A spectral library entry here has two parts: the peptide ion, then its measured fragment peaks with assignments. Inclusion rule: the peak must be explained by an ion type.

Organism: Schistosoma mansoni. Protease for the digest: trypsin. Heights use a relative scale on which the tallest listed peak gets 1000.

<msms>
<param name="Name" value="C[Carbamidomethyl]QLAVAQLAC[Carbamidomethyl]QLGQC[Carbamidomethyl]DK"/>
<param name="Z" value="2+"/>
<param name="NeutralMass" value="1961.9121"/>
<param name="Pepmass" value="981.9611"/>
<productMz>147.112 185.129 186.087 200.103 232.076 242.150 262.140 271.087 272.069 276.065 284.197 289.096 313.188 360.134 374.186 384.170 385.153 402.180 404.160 412.255 422.171 455.207 456.192 459.205 473.218 532.219 533.204 550.229 555.261 572.286 589.239 607.250 643.321 720.333 831.370 848.389 991.394 1008.422 1079.461 1175.517 1192.549 1302.577 1303.588 1320.592 1391.642 1473.700 1490.720 1561.735 1674.828</productMz>
<i>44 44 22 27 36 51 35 46 141 24 31 978 58 108 42 39 62 859 22 43 238 30 101 38 495 46 84 50 41 52 27 614 39 280 181 47 49 327 673 39 506 46 279 235 1000 45 258 252 105</i>
<assignment>"y1" "int LA" "int GQ" "int AQ" "int AC[Carbamidomethyl]" "int QL" "y2" "b2-H2O" "b2-NH3" "int C[Carbamidomethyl]D" "int LAV" "b2" "int QLA" "int AC[Carbamidomethyl]Q" "a3" "b3-H2O" "b3-NH3" "b3" "y3-H2O" "int QLAV" "y3" "b4-H2O" "b4-NH3" "int C[Carbamidomethyl]QLG" "b4" "y4-H2O" "y4-NH3" "y4" "b5-NH3" "b5" "y5-H2O" "y5" "b6" "y6" "y7-NH3" "y7" "y8-NH3" "y8" "y9" "y10-NH3" "y10" "y11-H2O" "y11-NH3" "y11" "y12" "y13-NH3" "y13" "y14" "y15"</assignment>
</msms>
Assignment confidence: 0.99

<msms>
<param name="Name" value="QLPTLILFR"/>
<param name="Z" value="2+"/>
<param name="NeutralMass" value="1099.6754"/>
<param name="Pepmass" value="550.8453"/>
<productMz>84.045 86.097 101.071 120.081 158.092 171.113 175.119 181.098 199.108 214.155 224.139 225.123 242.150 294.182 312.192 425.277 435.272 548.356 661.440 762.488 842.512 859.538</productMz>
<i>80 589 49 116 21 37 108 27 28 218 53 14 20 36 38 35 61 97 118 188 34 1000</i>
<assignment>"Q-NH3 immonium" "L/I immonium" "a1" "F immonium" "y1-NH3" "int PT-CO" "y1" "int PT-H2O" "int PT" "a2" "b2-H2O" "b2-NH3" "b2" "int LPT-H2O" "int LPT" "int LPTL" "y3" "y4" "y5" "y6" "y7-NH3" "y7"</assignment>
</msms>
Assignment confidence: 0.99

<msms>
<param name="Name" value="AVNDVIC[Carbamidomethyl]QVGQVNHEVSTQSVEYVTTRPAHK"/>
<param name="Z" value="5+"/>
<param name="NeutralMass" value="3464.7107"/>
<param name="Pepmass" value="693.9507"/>
<productMz>265.118 266.161 274.122 284.173 285.155 289.096 293.113 316.150 329.145 381.151 383.156 388.165 400.183 402.181 442.229 452.261 471.257 480.219 482.225 499.251 527.794 584.338 595.308 608.364 612.335 650.853 709.410 749.889 755.339 772.369 792.451 793.437 810.459 823.087 883.395 900.423 901.976 909.526 982.463 999.490 1072.590 1092.040 1141.581 1183.622 1201.631 1300.696 1370.694 1387.726 2467.234 2677.316</productMz>
<i>52 58 91 81 142 302 52 62 568 25 101 69 508 110 80 179 242 84 65 568 28 48 33 55 251 36 229 29 30 79 82 28 954 31 62 198 40 649 31 40 845 51 50 139 1000 159 31 605 363 143</i>
<assignment>"int EY-CO" "y2-H2O" "int IC[Carbamidomethyl]" "y2" "b3" "int C[Carbamidomethyl]Q" "int EY" "int EVS" "int VND" "int NHE" "b4-NH3" "int C[Carbamidomethyl]QV" "b4" "int IC[Carbamidomethyl]Q" "int NDVI" "y4" "a5" "int VNHE" "b5-NH3" "b5" "y9-H2O++" "a6" "b6-NH3" "y5" "b6" "y11++" "y6" "y13-NH3++" "b7-NH3" "b7" "y7-H2O" "y7-NH3" "y7" "y22+++" "b8-NH3" "b8" "y16++" "y8" "b9-NH3" "b9" "y9" "y19++" "y20++" "y10-H2O" "y10" "y11" "y12-NH3" "y12" "y22" "y24-NH3"</assignment>
</msms>
Assignment confidence: 0.99

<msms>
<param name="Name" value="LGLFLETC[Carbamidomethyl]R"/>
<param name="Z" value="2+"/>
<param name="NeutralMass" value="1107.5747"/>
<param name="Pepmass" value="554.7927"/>
<productMz>84.045 86.097 102.055 120.081 143.118 171.112 175.119 274.118 284.196 318.121 318.178 335.148 419.170 436.196 547.228 565.239 678.323 825.391 938.469 995.496</productMz>
<i>80 1000 56 312 52 71 138 54 38 31 23 12 21 71 12 108 189 161 11 62</i>
<assignment>"E-H2O immonium" "L/I immonium" "E immonium" "F immonium" "a2" "b2" "y1" "y4-H2O++" "b3" "y2-NH3" "int GLF" "y2" "y3-NH3" "y3" "y4-H2O" "y4" "y5" "y6" "y7" "y8"</assignment>
</msms>
Assignment confidence: 0.99